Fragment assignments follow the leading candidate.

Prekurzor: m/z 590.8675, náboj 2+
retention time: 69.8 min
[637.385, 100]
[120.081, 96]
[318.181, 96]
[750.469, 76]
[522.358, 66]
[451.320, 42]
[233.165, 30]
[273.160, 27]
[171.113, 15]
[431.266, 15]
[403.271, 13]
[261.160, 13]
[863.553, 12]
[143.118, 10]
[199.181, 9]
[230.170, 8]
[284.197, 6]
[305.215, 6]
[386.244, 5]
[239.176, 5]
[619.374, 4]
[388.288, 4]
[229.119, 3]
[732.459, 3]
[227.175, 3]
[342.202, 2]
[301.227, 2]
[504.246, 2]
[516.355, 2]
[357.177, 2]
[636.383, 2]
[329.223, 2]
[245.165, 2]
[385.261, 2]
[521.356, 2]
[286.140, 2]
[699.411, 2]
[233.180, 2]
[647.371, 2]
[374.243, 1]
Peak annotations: immonium F = 120.081; a2 = 143.118; b2 = 171.113; internal II-CO = 199.181; internal II = 227.175; internal ID = 229.119; internal LF-CO = 233.165; internal LF = 261.160; tag ion = 305.215; b3 = 318.181; internal IID = 342.202; internal LFI = 374.243; a4 = 403.271; b4 = 431.266; y1 = 451.320; y2 = 522.358; y3-H2O = 619.374; y3 = 637.385; y4-H2O = 732.459; y4 = 750.469; y5 = 863.553
First choice: GLFIIDAK(tmtpro), very high, 99%
Modified residues: a TMTpro tag on K8
Monoisotopic mass: 1179.7188 Da
Error: +1.4 ppm
Intensity explained: 89%
Backbone bonds with an ion: 6 of 7
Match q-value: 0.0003
Source protein: Peroxiredoxin-2 (Prdx2, Q61171)
Position in protein: 128-135
Species: Mus musculus
Neutral mass: 1179.720 Da
Order not shown by the fragments: G1-L2

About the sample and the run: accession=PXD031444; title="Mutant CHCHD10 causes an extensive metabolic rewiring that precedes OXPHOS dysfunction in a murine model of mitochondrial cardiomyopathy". Source organism: Mus musculus. The digestion used trypsin. Data were collected with HCD fragmentation on Orbitrap Fusion Lumos.